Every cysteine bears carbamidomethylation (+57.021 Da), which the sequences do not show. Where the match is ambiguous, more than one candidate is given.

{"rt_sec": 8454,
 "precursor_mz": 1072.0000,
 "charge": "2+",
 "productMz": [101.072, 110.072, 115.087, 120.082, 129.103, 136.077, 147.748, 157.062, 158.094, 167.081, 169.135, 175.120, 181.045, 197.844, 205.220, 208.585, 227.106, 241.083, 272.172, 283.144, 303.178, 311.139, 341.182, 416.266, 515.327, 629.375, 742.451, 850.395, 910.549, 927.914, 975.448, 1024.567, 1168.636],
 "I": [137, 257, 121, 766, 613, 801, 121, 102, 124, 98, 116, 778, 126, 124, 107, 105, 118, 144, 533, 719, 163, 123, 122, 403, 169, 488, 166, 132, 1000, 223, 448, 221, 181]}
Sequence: YFSSENMDGSNPALNVLQR at M+1 - 85%; something unlisted - 15%
Modified residues: none | Formula: C91H140N26O32S | Explained intensity: 61% | Bond coverage: 9 of 18 | Organism: Homo sapiens | Observed mass: 2141.985 Da (M+1 peak) | Stretches of unproven order: Y1-F2, S3-D8, G9-N11, P12-A13
Marked peaks: 101.072 [Q immonium], 120.082 [F immonium], 136.077 [Y immonium], 158.094 [y1-NH3], 175.120 [y1], 283.144 [a2], 303.178 [y2], 311.139 [b2], 416.266 [y3], 515.327 [y4], 629.375 [y5], 742.451 [y6], 910.549 [y8], 1168.636 [y11]

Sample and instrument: The sample originates from Homo sapiens. Experimental condition: strain: primary human umbilical vein endothelial cells (HUVEC); material: cells; extract: nuclear protein fraction; treatment: untreated control; method: Q Exactive, data-dependent label-free. Proteins were proteolysed with trypsin. The method of fragmentation was HCD.